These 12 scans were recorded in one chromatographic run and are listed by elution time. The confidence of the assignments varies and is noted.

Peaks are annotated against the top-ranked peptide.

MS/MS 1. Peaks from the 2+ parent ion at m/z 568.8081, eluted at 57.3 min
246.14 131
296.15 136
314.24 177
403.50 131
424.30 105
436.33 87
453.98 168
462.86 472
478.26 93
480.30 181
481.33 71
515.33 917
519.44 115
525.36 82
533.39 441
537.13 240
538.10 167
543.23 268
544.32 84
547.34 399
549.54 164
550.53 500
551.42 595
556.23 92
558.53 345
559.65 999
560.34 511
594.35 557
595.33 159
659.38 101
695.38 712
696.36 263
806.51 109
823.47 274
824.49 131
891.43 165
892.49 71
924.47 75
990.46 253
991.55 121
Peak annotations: 246.14 -> y2 +VK, 480.30 -> y4 +PH, 594.35 -> y6 +GG, 695.38 -> y7 +T, 823.47 -> y8 +Q, 924.47 -> y9 +T, 462.86 -> y9(2+), 519.44 -> y10(2+) +L, 314.24 -> b3 +[+27.9949]-ALT, 543.23 -> b5 +QT, 891.43 -> b9, 990.46 -> b10 +V, 296.15 -> b3-H2O, 424.30 -> b4-H2O, 525.36 -> b5-H2O, 559.65 -> precursor-H2O(2+), 481.33 -> y4 iso1, 544.32 -> b5 iso1, 595.33 -> y6 iso1, 696.36 -> y7 iso1, 824.49 -> y8 iso1, 892.49 -> b9 iso1, 991.55 -> b10 iso1
Top hit: [+27.9949]-ALTQTGGPHVK
Match confidence: 0.75

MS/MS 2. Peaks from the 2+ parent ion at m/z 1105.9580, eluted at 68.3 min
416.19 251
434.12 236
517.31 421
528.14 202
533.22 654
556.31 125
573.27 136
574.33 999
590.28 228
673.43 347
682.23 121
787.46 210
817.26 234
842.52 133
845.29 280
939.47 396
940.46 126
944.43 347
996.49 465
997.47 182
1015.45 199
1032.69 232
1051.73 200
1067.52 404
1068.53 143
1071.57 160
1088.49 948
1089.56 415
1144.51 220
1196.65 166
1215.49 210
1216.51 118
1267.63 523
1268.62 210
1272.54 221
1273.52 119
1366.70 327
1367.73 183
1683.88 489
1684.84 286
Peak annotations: 842.52 -> y7, 939.47 -> y8 +P, 996.49 -> y9 +G, 1067.52 -> y10 +A, 1196.65 -> y11 +E, 1267.63 -> y12 +A, 1366.70 -> y13 +V, 1683.88 -> y16 +PGY, 528.14 -> b4, 682.23 -> b6 +PG, 845.29 -> b7 +Y, 944.43 -> b8 +V, 1015.45 -> b9 +A, 1144.51 -> b10 +E, 1215.49 -> b11 +A, 1272.54 -> b12 +G, 1032.69 -> b19(2+), 590.28 -> y5-H2O, 817.26 -> a7, 940.46 -> y8 iso1, 1068.53 -> y10 iso1, 1216.51 -> b11 iso1, 1268.62 -> y12 iso1, 1273.52 -> b12 iso1, 1367.73 -> y13 iso1, 1684.84 -> y16 iso1
Top hit: C[+39.9949]HC[+57.0215]SPGYVAEAGPPHC[+57.0215]TAKE
Match confidence: 0.70

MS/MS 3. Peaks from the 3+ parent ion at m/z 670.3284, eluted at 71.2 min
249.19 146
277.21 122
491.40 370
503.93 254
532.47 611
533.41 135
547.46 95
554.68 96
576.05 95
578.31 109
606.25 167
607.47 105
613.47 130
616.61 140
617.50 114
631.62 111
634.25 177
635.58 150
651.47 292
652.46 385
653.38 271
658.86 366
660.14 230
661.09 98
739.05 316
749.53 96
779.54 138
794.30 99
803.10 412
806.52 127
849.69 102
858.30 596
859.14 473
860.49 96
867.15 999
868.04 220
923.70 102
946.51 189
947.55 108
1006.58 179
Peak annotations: 606.25 -> y5, 806.52 -> y7 +SI, 532.47 -> y9(2+) +PC[+57.0215], 576.05 -> y10(2+) +S, 739.05 -> y13(2+) +PDN, 803.10 -> y14(2+) +K, 867.15 -> y15(2+) +Q, 277.21 -> b2 +YI, 946.51 -> b8, 613.47 -> b5-NH3, 249.19 -> a2, 947.55 -> b8 iso1
Top hit: YIQKPDNSPC[+57.0215]SITD[+57.0215]SVK
Match confidence: 0.65

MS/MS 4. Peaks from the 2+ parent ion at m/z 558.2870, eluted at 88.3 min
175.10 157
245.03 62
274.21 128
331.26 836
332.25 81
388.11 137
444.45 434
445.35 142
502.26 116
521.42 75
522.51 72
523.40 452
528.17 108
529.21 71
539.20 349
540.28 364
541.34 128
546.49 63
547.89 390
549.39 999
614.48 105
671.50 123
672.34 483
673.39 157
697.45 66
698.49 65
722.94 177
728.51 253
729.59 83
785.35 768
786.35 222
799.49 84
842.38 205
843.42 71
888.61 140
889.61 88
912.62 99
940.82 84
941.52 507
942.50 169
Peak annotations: 175.10 -> y1 +R, 274.21 -> y2 +V, 331.26 -> y3 +G, 444.45 -> y4 +L, 614.48 -> y6 +GL, 671.50 -> y7 +G, 728.51 -> y8 +G, 888.61 -> y9 +C[+57.0215], 388.11 -> b3 +[+27.9949]-AQC[+57.0215], 502.26 -> b5 +GG, 672.34 -> b7 +GL, 785.35 -> b8 +L, 842.38 -> b9 +G, 941.52 -> b10 +V, 549.39 -> precursor-H2O(2+), 673.39 -> b7 iso1, 729.59 -> y8 iso1, 786.35 -> b8 iso1, 843.42 -> b9 iso1, 889.61 -> y9 iso1, 942.50 -> b10 iso1
Top hit: [+27.9949]-AQC[+57.0215]GGGLLGVR
Match confidence: 0.90
Backbone bonds with an ion: 8 of 10; Protein match: Versican core protein (VCAN, P13611); Species: Homo sapiens

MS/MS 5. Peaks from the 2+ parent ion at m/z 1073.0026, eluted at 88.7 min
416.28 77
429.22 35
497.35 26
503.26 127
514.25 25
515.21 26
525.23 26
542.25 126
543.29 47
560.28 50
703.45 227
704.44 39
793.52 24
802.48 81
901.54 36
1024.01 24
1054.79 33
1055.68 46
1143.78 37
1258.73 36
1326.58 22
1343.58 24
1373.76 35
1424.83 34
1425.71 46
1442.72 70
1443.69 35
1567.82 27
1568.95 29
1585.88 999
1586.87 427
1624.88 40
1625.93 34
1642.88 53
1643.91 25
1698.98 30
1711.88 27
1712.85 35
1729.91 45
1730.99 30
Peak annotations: 416.28 -> y4, 503.26 -> y5 +S, 703.45 -> y7 +SL, 802.48 -> y8 +V, 901.54 -> y9 +V, 1143.78 -> y11 +NQ, 1258.73 -> y12 +D, 1373.76 -> y13 +D, 1585.88 -> y15 +PD, 793.52 -> y15(2+), 1698.98 -> y16 +I, 560.28 -> b5, 1343.58 -> b12, 1442.72 -> b13 +V, 1642.88 -> b15 +SL, 1729.91 -> b16 +S, 1567.82 -> y15-H2O, 1568.95 -> y15-NH3, 429.22 -> b4-H2O, 542.25 -> b5-H2O, 1326.58 -> b12-NH3, 1424.83 -> b13-H2O, 1425.71 -> b13-NH3, 1624.88 -> b15-H2O, 1711.88 -> b16-H2O, 1712.85 -> b16-NH3, 704.44 -> y7 iso1, 1443.69 -> b13 iso1, 1586.87 -> y15 iso1, 1643.91 -> b15 iso1, 1730.99 -> b16 iso1
Top hit: C[+71.0371]GNTIPDDDNQVVSLSPGSR
Match confidence: 0.70

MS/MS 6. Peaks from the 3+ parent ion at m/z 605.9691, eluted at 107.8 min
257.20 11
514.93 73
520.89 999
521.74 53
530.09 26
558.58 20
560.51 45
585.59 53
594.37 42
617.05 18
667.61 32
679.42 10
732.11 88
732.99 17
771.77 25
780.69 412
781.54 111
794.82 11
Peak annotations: 560.51 -> y9(2+), 667.61 -> y11(2+) +TL, 732.11 -> y12(2+) +E, 780.69 -> y13(2+) +P, 520.89 -> y13(3+)
Top hit: [+27.9949]-DLPETLNELHLDHNK
Match confidence: 0.35

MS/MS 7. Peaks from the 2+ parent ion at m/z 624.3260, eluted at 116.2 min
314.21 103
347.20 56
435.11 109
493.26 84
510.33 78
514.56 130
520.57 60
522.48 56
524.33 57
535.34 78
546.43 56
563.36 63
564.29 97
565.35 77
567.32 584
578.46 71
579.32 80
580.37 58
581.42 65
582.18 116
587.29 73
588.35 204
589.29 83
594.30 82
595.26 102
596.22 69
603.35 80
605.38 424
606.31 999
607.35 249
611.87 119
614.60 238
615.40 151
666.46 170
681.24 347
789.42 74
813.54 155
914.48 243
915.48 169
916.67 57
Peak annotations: 567.32 -> y5, 666.46 -> y6 +V, 813.54 -> y7 +F, 493.26 -> y8(2+) +D[+57.0215], 435.11 -> b3 +DFD[+57.0215], 582.18 -> b4 +F, 681.24 -> b5 +V, 564.29 -> b4-H2O
Top hit: DFD[+57.0215]FVPPVVR
Match confidence: 0.30
Competing matches: D[+57.0215]FDFVPPVVR, probability 0.05

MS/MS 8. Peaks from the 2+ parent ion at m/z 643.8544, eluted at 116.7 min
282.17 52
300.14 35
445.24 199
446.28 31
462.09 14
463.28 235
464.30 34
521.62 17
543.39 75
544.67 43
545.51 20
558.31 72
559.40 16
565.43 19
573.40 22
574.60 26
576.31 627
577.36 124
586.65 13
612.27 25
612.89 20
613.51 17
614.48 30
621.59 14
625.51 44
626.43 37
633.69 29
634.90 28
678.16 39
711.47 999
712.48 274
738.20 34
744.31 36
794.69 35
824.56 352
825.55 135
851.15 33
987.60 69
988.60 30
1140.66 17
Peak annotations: 543.39 -> y5, 614.48 -> y6 +A, 711.47 -> y7 +P, 824.56 -> y8 +L, 987.60 -> y9 +Y, 300.14 -> b3 +[+27.9949]-VAT, 463.28 -> b4 +Y, 576.31 -> b5 +L, 744.31 -> b7 +PA, 1140.66 -> b11, 282.17 -> b3-H2O, 445.24 -> b4-H2O, 558.31 -> b5-H2O, 464.30 -> b4 iso1, 559.40 -> b5-H2O iso1, 577.36 -> b5 iso1, 712.48 -> y7 iso1, 825.55 -> y8 iso1, 988.60 -> y9 iso1
Top hit: [+27.9949]-VATYLPAPEGLK
Match confidence: 0.85
Backbone bonds with an ion: 6 of 11; Protein match: Tenascin (TNC, P24821); Species: Homo sapiens

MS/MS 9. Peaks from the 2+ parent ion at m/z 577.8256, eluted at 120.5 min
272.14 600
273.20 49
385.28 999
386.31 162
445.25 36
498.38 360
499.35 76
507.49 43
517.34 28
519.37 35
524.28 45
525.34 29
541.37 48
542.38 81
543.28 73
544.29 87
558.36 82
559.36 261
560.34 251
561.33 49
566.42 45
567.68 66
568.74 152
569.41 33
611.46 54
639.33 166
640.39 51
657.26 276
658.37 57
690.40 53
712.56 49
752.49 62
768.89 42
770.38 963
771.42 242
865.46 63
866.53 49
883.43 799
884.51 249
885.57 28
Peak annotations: 272.14 -> y2 +PR, 385.28 -> y3 +I, 498.38 -> y4 +I, 611.46 -> y5 +L, 712.56 -> y6 +T, 884.51 -> y8 +GD, 544.29 -> b5, 657.26 -> b6 +L, 770.38 -> b7 +I, 883.43 -> b8 +I, 639.33 -> b6-H2O, 752.49 -> b7-H2O, 865.46 -> b8-H2O, 568.74 -> precursor-H2O(2+), 386.31 -> y3 iso1, 499.35 -> y4 iso1, 640.39 -> b6-H2O iso1, 658.37 -> b6 iso1, 771.42 -> b7 iso1, 885.57 -> y8 iso1
Top hit: [+27.9949]-LEGDTLIIPR
Match confidence: 0.90
Backbone bonds with an ion: 6 of 9; Protein match: Basement membrane-specific heparan sulfate proteoglycan core protein (HSPG2, P98160); Species: Homo sapiens

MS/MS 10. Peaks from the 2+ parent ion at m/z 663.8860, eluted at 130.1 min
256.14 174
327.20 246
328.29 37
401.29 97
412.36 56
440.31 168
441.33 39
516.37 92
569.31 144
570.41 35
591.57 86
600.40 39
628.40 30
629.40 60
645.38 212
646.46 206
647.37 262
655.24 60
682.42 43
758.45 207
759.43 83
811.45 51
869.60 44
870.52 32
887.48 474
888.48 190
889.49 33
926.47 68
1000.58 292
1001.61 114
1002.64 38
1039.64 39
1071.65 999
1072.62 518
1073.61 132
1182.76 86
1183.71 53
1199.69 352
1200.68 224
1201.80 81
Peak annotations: none made
Top hit: no reliable match

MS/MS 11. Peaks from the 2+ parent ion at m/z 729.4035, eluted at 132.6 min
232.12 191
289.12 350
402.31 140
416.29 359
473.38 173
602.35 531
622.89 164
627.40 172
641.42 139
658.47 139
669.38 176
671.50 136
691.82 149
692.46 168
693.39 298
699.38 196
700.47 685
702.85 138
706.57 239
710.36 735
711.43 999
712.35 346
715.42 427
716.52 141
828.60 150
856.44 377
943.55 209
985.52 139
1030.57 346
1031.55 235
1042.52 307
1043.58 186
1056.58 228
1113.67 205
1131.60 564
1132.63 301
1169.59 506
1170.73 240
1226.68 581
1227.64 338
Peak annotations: none made
Top hit: unknown

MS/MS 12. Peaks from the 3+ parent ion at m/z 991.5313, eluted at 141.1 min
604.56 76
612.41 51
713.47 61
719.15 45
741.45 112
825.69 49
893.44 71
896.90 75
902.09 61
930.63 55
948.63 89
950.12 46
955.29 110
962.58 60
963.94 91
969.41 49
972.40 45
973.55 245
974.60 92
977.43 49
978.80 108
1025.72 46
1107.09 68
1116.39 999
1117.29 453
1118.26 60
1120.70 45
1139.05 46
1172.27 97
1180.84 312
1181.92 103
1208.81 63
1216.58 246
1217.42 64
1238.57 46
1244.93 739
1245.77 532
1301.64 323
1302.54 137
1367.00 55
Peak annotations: 1120.70 -> y10, 604.56 -> y11(2+) +S, 1180.84 -> y22(2+), 1216.58 -> y23(2+) +A, 1244.93 -> y24(2+) +G, 1301.64 -> y25(2+) +L, 612.41 -> b7, 741.45 -> b8 +E, 1172.27 -> y22-H2O(2+), 1116.39 -> y21(2+) or b23-H2O(2+)
Top hit: AGLELGAEPETIVN[+0.9840]SGLISPEGLAIDHIR
Match confidence: 0.35

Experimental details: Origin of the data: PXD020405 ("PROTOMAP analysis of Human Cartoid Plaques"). In terms of species, the sample is from Homo sapiens. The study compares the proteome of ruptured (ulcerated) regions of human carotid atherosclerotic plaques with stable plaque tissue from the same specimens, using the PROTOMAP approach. Conditions of this sample: material: carotid atherosclerotic plaque tissue; clinical group: carotid atherosclerosis; method: SDS-PAGE in-gel tryptic digest, label-free LC-MS/MS; fraction: gel band 1. Proteins were subjected to digestion with trypsin. Fragmented by CID. Fragment m/z values are accurate only to about 0.5.